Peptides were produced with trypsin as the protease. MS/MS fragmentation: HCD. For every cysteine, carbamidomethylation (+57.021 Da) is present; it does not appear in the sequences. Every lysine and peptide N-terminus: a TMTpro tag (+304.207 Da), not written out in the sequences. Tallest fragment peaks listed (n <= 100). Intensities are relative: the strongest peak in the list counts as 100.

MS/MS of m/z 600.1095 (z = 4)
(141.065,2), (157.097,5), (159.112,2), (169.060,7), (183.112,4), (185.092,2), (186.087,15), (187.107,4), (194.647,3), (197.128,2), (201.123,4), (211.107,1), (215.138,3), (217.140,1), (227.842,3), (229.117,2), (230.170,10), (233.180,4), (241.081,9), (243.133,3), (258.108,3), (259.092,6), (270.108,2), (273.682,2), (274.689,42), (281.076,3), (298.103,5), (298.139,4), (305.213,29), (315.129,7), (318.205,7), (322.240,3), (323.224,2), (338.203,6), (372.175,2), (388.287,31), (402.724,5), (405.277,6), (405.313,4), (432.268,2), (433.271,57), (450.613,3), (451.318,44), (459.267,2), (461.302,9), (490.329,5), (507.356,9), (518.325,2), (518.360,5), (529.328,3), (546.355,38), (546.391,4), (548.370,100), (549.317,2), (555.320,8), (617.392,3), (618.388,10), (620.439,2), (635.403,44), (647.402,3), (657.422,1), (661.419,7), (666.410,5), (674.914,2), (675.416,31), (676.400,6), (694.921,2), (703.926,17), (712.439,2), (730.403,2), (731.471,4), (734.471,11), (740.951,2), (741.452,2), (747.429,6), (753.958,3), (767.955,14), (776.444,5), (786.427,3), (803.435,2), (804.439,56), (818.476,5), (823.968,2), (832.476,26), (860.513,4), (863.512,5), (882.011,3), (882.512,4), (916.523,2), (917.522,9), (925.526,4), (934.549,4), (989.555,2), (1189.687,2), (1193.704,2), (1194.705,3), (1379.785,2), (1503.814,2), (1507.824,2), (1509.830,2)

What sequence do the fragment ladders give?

For precursor m/z 600.1095 and charge 4+: neutral mass 2396.409 Da.

For the y series, read from the C-terminus and start from water plus a proton (19.018):
y1 451.318: +432.300 = K(+304.21)
y2 548.370: +97.052 = P
y3 635.403: +87.033 = S
y4 734.471: +99.068 = V
y5 863.512: +129.041 = E
Mass difference, last y ion to MH+: 1533.90 = unidentified residues

b ladder as read from the N-terminus, with a proton (1.007) as the base:
b1 433.271: +432.264 = Q with the terminal +304.21
b2 546.355: +113.084 = L/I
b4 804.439: +258.084 = maybe E + E
b5 917.522: +113.083 = L/I

Given the precursor mass, the b ion at 917.522 and the y ion at 863.512 break bonds that are 617.39 apart: unidentified residues

These singly charged ions give only part of the sequence: QL[258.084]L[617.39]EVSPK. Any L could be I.

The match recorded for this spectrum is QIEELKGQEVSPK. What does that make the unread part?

- EE: calculated 258.085, observed 258.084
- K(tmtpro)GQ: calculated 617.382, observed 617.39
Calculated mass 2396.410 Da; observed 2396.409 Da.

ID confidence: confident, 99%
Identified fragments: int. SP-CO (157.097); int. VS-CO (159.112); int. SP (185.092); int. GQ (186.087); int. VS (187.107); int. EV-CO (201.123); int. EV-H2O (211.107); int. IE-CO (215.138); int. EV (229.117); int. EE-H2O (241.081); int. IE (243.133); int. QE (258.108); int. EE (259.092); y(2)^2 (274.689); whole tag (305.213); int. GQE (315.129); y(3)^2 (318.205); int. IEE (372.175); a(1) (405.277); b(1) (433.271); y(1) (451.318); int. KG (490.329); a(2) (518.360); b(2)-NH3 (529.328); b(2) (546.355); int. LK (546.391); y(2) (548.370); y(3)-H2O (617.392); int. KGQ (618.388); y(3) (635.403); a(3) (647.402); b(6)-H2O^2 (666.410); b(6)^2 (675.416); b(7)-H2O^2 (694.921); b(7)^2 (703.926); int. LKGQ (731.471); y(4) (734.471); y(8)^2 (740.951); y(8)^2 iso1 (741.452); int. KGQE (747.429); b(8)^2 (767.955); a(4) (776.444); b(4)-H2O (786.427); b(4) (804.439); b(9)-NH3^2 (823.968); b(9)^2 (832.476); y(5) (863.512); b(10)^2 (882.011); b(10)^2 iso1 (882.512); b(11)-H2O^2 (916.523); b(5) (917.522); b(11)^2 (925.526)